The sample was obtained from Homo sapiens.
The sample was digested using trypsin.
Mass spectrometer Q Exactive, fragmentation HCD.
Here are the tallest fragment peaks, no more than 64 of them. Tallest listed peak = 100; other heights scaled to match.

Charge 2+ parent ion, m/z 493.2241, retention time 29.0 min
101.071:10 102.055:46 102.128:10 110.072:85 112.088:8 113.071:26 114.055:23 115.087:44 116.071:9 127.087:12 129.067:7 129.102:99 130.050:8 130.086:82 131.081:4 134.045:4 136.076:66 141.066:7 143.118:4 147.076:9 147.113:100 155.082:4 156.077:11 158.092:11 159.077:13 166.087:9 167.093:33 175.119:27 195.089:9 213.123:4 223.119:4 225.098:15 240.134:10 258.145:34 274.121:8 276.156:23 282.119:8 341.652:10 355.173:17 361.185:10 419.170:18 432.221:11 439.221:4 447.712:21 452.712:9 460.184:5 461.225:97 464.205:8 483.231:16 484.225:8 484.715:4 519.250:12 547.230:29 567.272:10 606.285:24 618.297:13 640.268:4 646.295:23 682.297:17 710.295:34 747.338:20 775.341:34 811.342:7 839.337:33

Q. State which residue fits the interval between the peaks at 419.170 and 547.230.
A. The spacing of 128.060 matches glutamine (Q), whose residue mass is 128.059.

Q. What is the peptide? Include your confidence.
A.
  M[+15.9949]RDQYEK | 0.99

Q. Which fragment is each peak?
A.
147.113  y1
129.102  y1-H2O
461.225  p-CH4SO^2
130.086  y1-NH3
136.076  Y immonium
102.055  E immonium
710.295  b5
775.341  b6-CH4SO
258.145  y2-H2O
839.337  b6
547.230  b4
646.295  b5-CH4SO
276.156  y2
419.170  b3
355.173  b3-CH4SO
682.297  y5
483.231  b4-CH4SO
567.272  y4
341.652  y5^2
101.071  Q immonium
274.121  b4^2
112.088  R-NH3 immonium
484.225  p-H2O^2
811.342  a6
484.715  p-NH3^2
439.221  y3

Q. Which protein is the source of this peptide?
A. Keratin, type I cytoskeletal 14 (KRT14, P02533), residues 287 to 293 (not unique: other genes encoding it, 1).

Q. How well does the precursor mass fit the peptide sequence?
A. Theoretical m/z 493.2240; mass error +0.2 ppm.

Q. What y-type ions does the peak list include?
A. y1, y2, y3, y4 and y5.

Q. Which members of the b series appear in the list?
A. b3, b4, b5 and b6.